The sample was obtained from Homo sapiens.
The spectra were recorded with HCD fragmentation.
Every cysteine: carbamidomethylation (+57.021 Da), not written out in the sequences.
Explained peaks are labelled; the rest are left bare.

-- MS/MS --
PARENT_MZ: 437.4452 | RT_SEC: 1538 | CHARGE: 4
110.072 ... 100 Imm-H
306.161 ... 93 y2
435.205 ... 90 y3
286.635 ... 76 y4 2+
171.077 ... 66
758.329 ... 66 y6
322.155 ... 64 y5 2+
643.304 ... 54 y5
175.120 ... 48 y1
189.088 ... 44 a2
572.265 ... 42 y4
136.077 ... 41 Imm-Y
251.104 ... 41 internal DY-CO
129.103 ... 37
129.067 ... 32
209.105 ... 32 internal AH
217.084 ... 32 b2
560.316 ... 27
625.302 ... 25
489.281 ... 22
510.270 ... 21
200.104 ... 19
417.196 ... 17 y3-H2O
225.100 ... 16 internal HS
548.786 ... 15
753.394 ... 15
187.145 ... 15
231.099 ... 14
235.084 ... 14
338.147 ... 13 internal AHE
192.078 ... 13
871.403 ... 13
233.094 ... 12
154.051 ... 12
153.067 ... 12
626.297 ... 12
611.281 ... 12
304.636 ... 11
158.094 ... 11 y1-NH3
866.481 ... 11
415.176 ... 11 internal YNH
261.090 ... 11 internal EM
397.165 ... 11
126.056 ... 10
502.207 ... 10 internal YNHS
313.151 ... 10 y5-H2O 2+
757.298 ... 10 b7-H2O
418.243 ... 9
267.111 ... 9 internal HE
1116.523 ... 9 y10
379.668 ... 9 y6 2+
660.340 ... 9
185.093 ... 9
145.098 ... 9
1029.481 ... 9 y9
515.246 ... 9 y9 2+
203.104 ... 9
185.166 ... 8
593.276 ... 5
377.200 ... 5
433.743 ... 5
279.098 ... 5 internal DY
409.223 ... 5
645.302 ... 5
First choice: TDYNHSGTIDAHEMR - 99%
Bond coverage: 9 of 14; Measured neutral mass: 1745.752 Da